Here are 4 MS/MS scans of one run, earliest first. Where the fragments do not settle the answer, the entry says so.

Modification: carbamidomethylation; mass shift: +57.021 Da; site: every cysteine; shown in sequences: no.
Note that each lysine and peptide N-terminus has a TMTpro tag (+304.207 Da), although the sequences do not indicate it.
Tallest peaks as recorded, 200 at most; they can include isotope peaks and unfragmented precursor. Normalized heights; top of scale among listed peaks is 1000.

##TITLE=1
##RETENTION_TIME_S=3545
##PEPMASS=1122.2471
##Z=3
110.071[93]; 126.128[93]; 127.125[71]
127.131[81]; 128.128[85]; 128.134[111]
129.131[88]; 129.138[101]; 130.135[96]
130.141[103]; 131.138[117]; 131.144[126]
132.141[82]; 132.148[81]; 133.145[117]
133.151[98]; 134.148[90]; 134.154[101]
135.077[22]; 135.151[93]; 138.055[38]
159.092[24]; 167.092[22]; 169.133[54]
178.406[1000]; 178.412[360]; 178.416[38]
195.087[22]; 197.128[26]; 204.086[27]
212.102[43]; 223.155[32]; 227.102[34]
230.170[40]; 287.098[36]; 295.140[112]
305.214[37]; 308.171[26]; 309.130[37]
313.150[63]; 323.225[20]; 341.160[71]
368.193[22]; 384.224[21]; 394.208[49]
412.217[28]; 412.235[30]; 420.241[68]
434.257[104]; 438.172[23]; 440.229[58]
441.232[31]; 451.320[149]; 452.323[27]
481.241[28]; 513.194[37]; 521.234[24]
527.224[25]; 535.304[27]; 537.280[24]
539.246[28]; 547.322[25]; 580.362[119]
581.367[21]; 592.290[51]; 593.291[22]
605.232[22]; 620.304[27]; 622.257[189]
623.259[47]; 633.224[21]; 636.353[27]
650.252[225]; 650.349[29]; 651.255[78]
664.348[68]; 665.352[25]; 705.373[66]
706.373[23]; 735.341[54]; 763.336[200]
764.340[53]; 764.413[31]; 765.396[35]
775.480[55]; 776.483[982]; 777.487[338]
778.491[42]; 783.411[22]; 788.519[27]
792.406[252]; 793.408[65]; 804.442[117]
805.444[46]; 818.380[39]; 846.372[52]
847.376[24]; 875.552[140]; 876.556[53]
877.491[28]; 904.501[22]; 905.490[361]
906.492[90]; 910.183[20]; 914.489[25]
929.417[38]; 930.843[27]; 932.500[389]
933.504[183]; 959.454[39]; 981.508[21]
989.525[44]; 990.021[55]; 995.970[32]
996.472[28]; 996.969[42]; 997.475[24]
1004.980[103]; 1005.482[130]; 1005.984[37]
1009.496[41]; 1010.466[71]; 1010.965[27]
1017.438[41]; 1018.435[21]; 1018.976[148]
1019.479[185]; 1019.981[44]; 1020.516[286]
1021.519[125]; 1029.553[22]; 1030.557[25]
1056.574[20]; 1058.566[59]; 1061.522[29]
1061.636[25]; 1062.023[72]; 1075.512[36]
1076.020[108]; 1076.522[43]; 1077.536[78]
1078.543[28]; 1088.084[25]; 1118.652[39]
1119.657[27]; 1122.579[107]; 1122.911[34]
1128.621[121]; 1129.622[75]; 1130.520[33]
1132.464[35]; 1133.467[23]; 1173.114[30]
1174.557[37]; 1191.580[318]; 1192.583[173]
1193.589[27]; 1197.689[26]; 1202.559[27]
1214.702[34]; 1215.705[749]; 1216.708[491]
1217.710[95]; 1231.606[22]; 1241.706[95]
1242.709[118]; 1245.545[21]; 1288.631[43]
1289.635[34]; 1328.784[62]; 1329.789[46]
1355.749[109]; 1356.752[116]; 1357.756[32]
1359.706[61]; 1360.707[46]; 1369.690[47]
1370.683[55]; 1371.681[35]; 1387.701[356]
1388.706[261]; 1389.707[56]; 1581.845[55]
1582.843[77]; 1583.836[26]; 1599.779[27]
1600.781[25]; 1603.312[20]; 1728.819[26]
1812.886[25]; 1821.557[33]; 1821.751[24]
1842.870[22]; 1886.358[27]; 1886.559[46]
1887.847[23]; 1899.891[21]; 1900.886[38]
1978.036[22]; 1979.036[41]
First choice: ETEQIN(deam)GNPVPDENGHIPGWVPVEK (prob. 99%)
Chemical formula: C137[13C]14H232N34[15N]4O48
Protein's organism: Homo sapiens
Order not shown by the fragments: P11-D12, P22-V23
Interpreted peaks: 451.320: y1 +K, 580.362: y2 +E, 776.483: y4 +PV, 875.552: y5 +V, 1061.636: y6 +W, 1118.652: y7 +G, 1215.705: y8 +P, 1328.784: y9 +I, 1978.036: y15, 989.525: y15²⁺, 1173.114: y19²⁺, 434.257: b1 +E, 535.304: b2 +T, 664.348: b3 +E, 792.406: b4 +Q, 905.490: b5 +I, 1020.516: b6 +N(deam), 1077.536: b7 +G, 1191.580: b8 +N, 1288.631: b9 +P, 1387.701: b10 +V, 1599.779: b12 +PD, 1728.819: b13 +E, 1842.870: b14 +N, 1899.891: b15 +G, 1018.976: b16²⁺ +H, 1075.512: b17²⁺ +I, 1197.689: y8-H2O, 1174.557: b8-NH3, 1369.690: b10-H2O, 1370.683: b10-NH3, 1010.466: b16-NH3²⁺, 636.353: a3, 764.413: a4, 877.491: a5, 1359.706: a10, 167.092: internal-GH-CO, 169.133: internal-PV-CO, 195.087: internal-GH, 197.128: internal-PV, 212.102: internal-NP, 287.098: internal-N(deam)GN, 308.171: internal-GHI, 309.130: internal-NGH, 341.160: internal-PGW, 368.193: internal-GNPV, 438.172: internal-ENGH, 440.229: internal-PGWV, 513.194: internal-PDENG, 537.280: internal-PGWVP, 650.252: internal-PDENGH, 110.071: Imm-H, 159.092: Imm-W, 305.214: whole tag, 126.128: reporter, 127.125: reporter, 127.131: reporter, 128.128: reporter, 128.134: reporter, 129.131: reporter, 129.138: reporter, 130.135: reporter, 130.141: reporter, 131.138: reporter, 131.144: reporter, 132.141: reporter, 132.148: reporter, 133.145: reporter, 133.151: reporter, 134.148: reporter, 134.154: reporter, 135.151: reporter, 441.232: internal-PGWV+i, 452.323: y1+i, 581.367: y2+i, 651.255: internal-PDENGH+i, 665.352: b3+i, 777.487: y4+i, 778.491: y4+2i, 793.408: b4+i, 876.556: y5+i, 906.492: b5+i, 990.021: y15²⁺+i, 1010.965: b16-NH3²⁺+i, 1019.479: b16²⁺+i, 1019.981: b16²⁺+2i, 1021.519: b6+i, 1078.543: b7+i, 1119.657: y7+i, 1192.583: b8+i, 1193.589: b8+2i, 1216.708: y8+i, 1217.710: y8+2i, 1289.635: b9+i, 1329.789: y9+i, 1360.707: a10+i, 1371.681: b10-NH3+i, 1388.706: b10+i, 1389.707: b10+2i, 1600.781: b12+i, 1900.886: b15+i, 1979.036: y15+i

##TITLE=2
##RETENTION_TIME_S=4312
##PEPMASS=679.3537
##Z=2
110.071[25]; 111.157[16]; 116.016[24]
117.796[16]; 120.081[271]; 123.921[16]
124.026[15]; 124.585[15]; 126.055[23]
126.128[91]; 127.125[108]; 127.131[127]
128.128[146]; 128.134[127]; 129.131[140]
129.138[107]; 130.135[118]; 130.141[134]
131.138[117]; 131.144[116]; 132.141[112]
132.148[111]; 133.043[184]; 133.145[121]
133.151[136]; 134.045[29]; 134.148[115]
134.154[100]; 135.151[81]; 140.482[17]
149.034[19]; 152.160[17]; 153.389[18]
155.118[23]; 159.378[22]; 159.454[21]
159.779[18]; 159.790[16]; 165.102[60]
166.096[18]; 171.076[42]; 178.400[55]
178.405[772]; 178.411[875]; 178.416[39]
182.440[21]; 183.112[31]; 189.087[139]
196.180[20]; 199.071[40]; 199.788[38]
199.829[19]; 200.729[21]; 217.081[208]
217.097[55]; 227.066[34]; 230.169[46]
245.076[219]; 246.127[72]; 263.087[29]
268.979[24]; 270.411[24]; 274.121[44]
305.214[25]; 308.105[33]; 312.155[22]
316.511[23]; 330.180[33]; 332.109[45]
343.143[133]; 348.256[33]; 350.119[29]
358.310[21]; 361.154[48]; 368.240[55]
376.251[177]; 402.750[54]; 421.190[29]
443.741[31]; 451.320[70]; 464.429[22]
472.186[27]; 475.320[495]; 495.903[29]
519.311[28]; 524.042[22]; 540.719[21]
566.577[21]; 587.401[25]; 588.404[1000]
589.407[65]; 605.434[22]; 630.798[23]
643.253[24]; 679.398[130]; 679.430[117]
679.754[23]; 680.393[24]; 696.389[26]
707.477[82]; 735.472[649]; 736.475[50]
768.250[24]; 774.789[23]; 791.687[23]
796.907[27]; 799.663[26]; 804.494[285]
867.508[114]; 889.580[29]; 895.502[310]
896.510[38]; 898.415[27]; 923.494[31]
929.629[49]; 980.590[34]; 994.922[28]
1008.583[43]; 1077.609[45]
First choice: AVLFCLSED (prob. 99%)
Chemical formula: C54[13C]7H97N11[15N]2O19S
Protein's organism: Homo sapiens
Cleavage: one end was not made by the enzyme
Order not shown by the fragments: E8-D9
Interpreted peaks: 263.087: y2 +ED, 350.119: y3 +S, 376.251: b1 +A, 475.320: b2 +V, 588.404: b3 +L, 735.472: b4 +F, 895.502: b5 +C, 1008.583: b6 +L, 245.076: y2-H2O, 332.109: y3-H2O, 1077.609: b7-H2O, 348.256: a1, 707.477: a4, 867.508: a5, 980.590: a6, 189.087: internal-SE-CO, 199.071: internal-SE-H2O, 217.081: internal-SE, 246.127: internal-CL-CO, 274.121: internal-CL, 308.105: internal-FC, 343.143: internal-CLS-H2O, 361.154: internal-CLS, 421.190: internal-LFC, 120.081: Imm-F, 133.043: Imm-C(cam), 305.214: whole tag, 126.128: reporter, 127.125: reporter, 127.131: reporter, 128.128: reporter, 128.134: reporter, 129.131: reporter, 129.138: reporter, 130.135: reporter, 130.141: reporter, 131.138: reporter, 131.144: reporter, 132.141: reporter, 132.148: reporter, 133.145: reporter, 133.151: reporter, 134.148: reporter, 134.154: reporter, 135.151: reporter, 134.045: Imm-C(cam)+i, 589.407: b3+i, 736.475: b4+i, 896.510: b5+i

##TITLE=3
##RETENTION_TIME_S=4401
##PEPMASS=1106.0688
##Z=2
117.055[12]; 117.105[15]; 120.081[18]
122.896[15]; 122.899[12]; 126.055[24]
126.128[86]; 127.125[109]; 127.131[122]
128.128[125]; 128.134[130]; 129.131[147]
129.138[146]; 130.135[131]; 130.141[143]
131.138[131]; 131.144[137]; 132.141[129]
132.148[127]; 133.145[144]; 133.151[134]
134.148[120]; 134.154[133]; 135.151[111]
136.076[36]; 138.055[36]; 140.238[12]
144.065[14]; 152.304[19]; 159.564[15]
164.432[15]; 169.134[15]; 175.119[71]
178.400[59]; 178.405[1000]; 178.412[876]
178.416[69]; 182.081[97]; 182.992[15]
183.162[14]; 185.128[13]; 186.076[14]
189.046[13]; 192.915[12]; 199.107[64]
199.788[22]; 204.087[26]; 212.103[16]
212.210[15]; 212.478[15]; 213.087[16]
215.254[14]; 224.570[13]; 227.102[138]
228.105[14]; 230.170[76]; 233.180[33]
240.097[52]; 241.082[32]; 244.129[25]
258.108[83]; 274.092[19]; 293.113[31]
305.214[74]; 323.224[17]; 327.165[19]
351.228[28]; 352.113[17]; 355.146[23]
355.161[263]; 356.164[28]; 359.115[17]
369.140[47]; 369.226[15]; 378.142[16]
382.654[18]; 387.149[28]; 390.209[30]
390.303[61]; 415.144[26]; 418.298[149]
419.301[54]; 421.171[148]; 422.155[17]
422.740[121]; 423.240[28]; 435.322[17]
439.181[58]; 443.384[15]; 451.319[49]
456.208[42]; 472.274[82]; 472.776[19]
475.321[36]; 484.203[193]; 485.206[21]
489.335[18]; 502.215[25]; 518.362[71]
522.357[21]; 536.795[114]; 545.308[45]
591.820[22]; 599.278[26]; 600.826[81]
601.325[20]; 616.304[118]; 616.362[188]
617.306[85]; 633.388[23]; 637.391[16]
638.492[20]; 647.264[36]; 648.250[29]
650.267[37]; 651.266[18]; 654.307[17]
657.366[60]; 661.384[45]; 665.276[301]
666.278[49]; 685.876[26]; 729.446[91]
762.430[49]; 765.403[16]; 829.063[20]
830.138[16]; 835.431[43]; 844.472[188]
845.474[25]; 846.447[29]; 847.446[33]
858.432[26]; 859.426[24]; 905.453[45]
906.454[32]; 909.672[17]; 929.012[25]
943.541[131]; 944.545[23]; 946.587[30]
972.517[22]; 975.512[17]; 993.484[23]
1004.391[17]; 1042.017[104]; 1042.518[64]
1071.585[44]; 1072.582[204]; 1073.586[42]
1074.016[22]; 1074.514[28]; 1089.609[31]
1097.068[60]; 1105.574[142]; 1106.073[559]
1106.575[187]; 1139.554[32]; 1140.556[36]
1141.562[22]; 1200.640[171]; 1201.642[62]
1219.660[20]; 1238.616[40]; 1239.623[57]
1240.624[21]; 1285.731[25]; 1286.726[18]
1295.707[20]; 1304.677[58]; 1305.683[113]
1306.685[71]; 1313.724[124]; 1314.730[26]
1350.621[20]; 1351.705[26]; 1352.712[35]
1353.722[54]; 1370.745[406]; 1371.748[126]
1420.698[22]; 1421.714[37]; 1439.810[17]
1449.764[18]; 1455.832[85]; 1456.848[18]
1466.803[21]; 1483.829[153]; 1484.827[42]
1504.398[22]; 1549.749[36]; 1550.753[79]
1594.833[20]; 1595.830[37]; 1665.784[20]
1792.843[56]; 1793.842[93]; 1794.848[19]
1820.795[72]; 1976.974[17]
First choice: LGADEDSFVILEPETNR isolated at M+2 (prob. 80%)
Interpreted peaks: 175.119: y1 +R, 390.209: y3 +TN, 616.304: y5 +PE, 858.432: y7 +LE, 1304.677: y11, 418.298: b1 +L, 475.321: b2 +G, 661.384: b4 +AD, 905.453: b6 +ED, 1139.554: b8 +SF, 1238.616: b9 +V, 1351.705: b10 +I, 599.278: y5-NH3, 390.303: a1, 518.362: a3, 633.388: a4, 120.081: Imm-F, 305.214: whole tag, 126.128: reporter, 127.125: reporter, 127.131: reporter, 128.128: reporter, 128.134: reporter, 129.131: reporter, 129.138: reporter, 130.135: reporter, 130.141: reporter, 131.138: reporter, 131.144: reporter, 132.141: reporter, 132.148: reporter, 133.145: reporter, 133.151: reporter, 134.148: reporter, 134.154: reporter, 135.151: reporter, 419.301: b1+i, 617.306: y5+i, 906.454: b6+i, 1140.556: b8+i, 1141.562: b8+2i, 1239.623: b9+i, 1240.624: b9+2i, 1305.683: y11+i, 1306.685: y11+2i, 1352.712: b10+i, 1353.722: b10+2i

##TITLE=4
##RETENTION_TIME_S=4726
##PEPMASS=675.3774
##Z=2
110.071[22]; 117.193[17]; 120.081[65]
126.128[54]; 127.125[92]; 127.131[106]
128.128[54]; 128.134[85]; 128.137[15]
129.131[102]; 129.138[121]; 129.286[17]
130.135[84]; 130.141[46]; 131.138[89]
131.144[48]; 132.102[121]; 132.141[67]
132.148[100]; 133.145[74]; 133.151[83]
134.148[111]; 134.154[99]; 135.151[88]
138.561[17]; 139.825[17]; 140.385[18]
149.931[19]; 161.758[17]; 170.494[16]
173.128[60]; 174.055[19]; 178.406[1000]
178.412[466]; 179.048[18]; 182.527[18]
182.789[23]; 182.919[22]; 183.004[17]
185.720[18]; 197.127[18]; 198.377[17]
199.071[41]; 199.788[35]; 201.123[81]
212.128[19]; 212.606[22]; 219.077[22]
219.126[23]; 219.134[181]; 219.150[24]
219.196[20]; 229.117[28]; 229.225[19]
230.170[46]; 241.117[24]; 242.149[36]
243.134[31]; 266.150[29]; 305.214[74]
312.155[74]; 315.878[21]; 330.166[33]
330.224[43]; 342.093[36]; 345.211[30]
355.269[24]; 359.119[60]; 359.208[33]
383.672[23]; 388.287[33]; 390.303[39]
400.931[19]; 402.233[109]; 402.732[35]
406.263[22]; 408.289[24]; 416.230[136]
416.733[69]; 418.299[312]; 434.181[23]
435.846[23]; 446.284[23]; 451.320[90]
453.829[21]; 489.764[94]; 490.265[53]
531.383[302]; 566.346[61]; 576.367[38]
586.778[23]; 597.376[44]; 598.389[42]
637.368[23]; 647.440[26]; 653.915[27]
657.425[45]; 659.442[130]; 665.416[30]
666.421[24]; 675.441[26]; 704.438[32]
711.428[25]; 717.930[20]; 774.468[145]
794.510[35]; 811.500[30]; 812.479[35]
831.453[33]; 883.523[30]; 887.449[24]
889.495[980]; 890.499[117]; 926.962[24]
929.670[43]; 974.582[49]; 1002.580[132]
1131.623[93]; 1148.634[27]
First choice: ILQDDIESL (prob. 99%)
Chemical formula: C53[13C]7H101N11[15N]2O21
Protein's organism: Homo sapiens
Cleavage: one end was not made by the enzyme
Order not shown by the fragments: S8-L9
Interpreted peaks: 219.134: y2 +SL, 418.299: b1 +I, 531.383: b2 +L, 659.442: b3 +Q, 774.468: b4 +D, 889.495: b5 +D, 1002.580: b6 +I, 1131.623: b7 +E, 201.123: y2-H2O, 330.166: y3-H2O, 390.303: a1, 974.582: a6, 359.119: internal-QDD, 305.214: whole tag, 126.128: reporter, 127.125: reporter, 127.131: reporter, 128.128: reporter, 128.134: reporter, 128.137: reporter, 129.131: reporter, 129.138: reporter, 130.135: reporter, 130.141: reporter, 131.138: reporter, 131.144: reporter, 132.141: reporter, 132.148: reporter, 133.145: reporter, 133.151: reporter, 134.148: reporter, 134.154: reporter, 135.151: reporter, 890.499: b5+i

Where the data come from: Sampled organism(s): Homo sapiens. Recorded for this sample: strain: HCT116; material: cell lysate; extract: soluble fraction after 48-58 °C heat gradient; multiplexed treatments: water control, O-acetyl-ADP-ribose, ADP-ribose, nicotinamide, NAD, AMP (1 mM each). Proteins were cut into peptides with trypsin. The spectra come from Orbitrap Fusion Lumos, and fragmentation was by HCD.